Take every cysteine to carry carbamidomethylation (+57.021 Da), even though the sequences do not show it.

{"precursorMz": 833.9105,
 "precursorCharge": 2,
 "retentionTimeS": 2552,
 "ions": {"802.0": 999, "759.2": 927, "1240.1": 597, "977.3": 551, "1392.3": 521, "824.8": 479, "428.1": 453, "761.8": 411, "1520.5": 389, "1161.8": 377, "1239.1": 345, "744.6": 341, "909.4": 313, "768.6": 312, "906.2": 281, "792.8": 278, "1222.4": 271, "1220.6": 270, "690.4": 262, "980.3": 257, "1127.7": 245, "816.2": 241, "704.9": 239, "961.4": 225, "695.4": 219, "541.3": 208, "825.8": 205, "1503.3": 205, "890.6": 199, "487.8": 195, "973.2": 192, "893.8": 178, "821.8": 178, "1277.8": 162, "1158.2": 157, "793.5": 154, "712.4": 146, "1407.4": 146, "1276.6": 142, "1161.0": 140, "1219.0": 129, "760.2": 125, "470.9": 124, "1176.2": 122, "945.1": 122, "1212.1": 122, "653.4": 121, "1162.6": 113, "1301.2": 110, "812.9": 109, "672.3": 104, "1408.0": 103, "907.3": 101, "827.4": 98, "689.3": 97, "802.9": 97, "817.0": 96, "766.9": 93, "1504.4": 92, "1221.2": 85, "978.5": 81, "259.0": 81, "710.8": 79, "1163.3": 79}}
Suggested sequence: M[Oxidation]QNGGWAFAM[Oxidation]IPAIK
Confidence: 99%
Elemental formula: C75H115N19O20S2 | Calculated monoisotopic mass: 1665.8007 Da | Backbone bonds with an ion: 9 of 14 | Source protein: PTS system IID component (Man family) (C8U37_10883, A0A2T5IL09) | Location: 36-50 | Precursor neutral mass: 1665.806 Da | Residues whose order the peaks leave open: M1-G4, A9-M10, P12-A13
Annotation:
y7: 759.2
y9: 977.3
p-H2O 2+: 824.8
y4: 428.1
b14: 1520.5
y8: 906.2
b11-NH3: 1222.4
y11: 1220.6
y5: 541.3
b13: 1407.4
y7 isotope: 760.2
b6-H2O: 672.3
y8 isotope: 907.3
b11-H2O: 1221.2
b2-NH3: 259.0
y10: 1163.3

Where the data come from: Taxonomy: Trichococcus patagoniensis. Proteins were digested with trypsin. Setup: LTQ Orbitrap, CID. MS2 resolution: low (0.5 m/z tolerance).